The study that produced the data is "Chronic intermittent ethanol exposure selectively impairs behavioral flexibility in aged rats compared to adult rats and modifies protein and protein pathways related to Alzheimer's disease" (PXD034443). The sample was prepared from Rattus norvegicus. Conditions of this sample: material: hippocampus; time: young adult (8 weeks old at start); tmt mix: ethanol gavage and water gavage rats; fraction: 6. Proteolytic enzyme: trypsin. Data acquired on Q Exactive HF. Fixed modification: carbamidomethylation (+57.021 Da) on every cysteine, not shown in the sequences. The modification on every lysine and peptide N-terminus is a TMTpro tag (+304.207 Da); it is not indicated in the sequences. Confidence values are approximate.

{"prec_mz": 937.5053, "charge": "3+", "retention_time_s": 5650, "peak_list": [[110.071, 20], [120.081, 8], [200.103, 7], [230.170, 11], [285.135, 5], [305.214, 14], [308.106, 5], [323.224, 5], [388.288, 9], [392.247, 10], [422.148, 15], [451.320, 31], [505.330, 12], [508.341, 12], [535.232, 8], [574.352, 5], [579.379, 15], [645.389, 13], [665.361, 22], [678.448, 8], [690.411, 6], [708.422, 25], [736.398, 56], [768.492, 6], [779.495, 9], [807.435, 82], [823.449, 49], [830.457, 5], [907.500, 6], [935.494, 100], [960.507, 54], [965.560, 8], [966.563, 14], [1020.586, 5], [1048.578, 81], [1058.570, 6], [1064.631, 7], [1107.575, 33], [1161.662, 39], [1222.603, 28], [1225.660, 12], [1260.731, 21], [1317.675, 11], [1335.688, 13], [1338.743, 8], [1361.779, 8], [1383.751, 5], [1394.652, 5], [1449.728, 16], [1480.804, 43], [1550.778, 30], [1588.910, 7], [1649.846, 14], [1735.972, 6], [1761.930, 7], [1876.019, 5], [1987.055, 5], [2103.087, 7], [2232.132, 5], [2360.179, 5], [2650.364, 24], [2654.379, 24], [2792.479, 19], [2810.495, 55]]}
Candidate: SICAAQILVTNLDFHDEQK
Estimated confidence: confident, 99%
Lower-ranked matches: nothing close
PTMs: only the fixed ones; Error: +0.4 ppm; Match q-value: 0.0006; Protein: Delta-1-pyrroline-5-carboxylate synthase (Aldh18a1, A0A8I6AAN3); Protein positions: 181-199; Species: Rattus norvegicus; Precursor neutral mass: 2809.494 Da
Interpreted peaks:
| m/z | ion |
|---|---|
| 110.071 | immonium H |
| 120.081 | immonium F |
| 200.103 | internal-AQ |
| 285.135 | internal-FH |
| 305.214 | tag ion |
| 392.247 | b1 |
| 451.320 | y1 |
| 505.330 | b2 |
| 579.379 | y2 |
| 665.361 | b3 |
| 690.411 | y3-H2O |
| 708.422 | y3 |
| 736.398 | b4 |
| 807.435 | b5 |
| 823.449 | y4 |
| 907.500 | a6 |
| 935.494 | b6 |
| 960.507 | y5 |
| 1020.586 | a7 |
| 1048.578 | b7 |
| 1107.575 | y6 |
| 1161.662 | b8 |
| 1222.603 | y7 |
| 1260.731 | b9 |
| 1317.675 | y8-H2O |
| 1335.688 | y8 |
| 1361.779 | b10 |
| 1449.728 | y9 |
| 1550.778 | y10 |
| 1588.910 | b12 |
| 1649.846 | y11 |
| 1876.019 | y13 |
| 1987.055 | y14-NH3 |
| 2103.087 | b16 |
| 2232.132 | b17 |
| 2360.179 | b18 |
| 2810.495 | precursor |